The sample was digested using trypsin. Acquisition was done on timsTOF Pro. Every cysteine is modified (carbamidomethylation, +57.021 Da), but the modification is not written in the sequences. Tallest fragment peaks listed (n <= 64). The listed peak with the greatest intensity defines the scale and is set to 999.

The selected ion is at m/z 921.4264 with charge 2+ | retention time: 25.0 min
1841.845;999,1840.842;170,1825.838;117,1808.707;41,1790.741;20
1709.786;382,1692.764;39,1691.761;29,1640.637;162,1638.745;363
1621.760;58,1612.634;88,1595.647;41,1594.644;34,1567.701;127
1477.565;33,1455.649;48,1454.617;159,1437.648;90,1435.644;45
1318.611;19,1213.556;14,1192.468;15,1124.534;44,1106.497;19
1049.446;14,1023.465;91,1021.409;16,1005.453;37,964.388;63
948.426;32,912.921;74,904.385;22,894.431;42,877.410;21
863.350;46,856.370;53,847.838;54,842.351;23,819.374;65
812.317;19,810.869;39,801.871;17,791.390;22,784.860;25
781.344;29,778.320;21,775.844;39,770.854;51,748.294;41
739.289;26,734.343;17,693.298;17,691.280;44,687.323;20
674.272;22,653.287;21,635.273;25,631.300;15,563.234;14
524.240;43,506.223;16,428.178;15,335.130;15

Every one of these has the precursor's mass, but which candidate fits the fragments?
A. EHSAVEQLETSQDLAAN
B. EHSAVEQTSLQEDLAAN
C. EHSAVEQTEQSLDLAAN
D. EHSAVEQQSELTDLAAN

A: EHSAVEQLETSQDLAAN.

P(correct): 0.99
Ions assigned:
- y6, 631.300
- y8 +TS, 819.374
- y9 +E, 948.426
- y12 +EQL, 1318.611
- b5, 524.240
- b6 +E, 653.287
- b7 +Q, 781.344
- b8 +L, 894.431
- b9 +E, 1023.465
- b10 +T, 1124.534
- b13 +SQD, 1454.617
- b14 +L, 1567.701
- b15 +A, 1638.745
- b16 +A, 1709.786
- b5-18, 506.223
- b6-18, 635.273
- b8-17, 877.410
- b9-18, 1005.453
- b10-18, 1106.497
- b14-17(2+), 775.844
- b15-17, 1621.760
- b15-18(2+), 810.869
- b16-18, 1691.761
- b16-17, 1692.764
- prec-17(2+), 912.921
- prec, 1841.845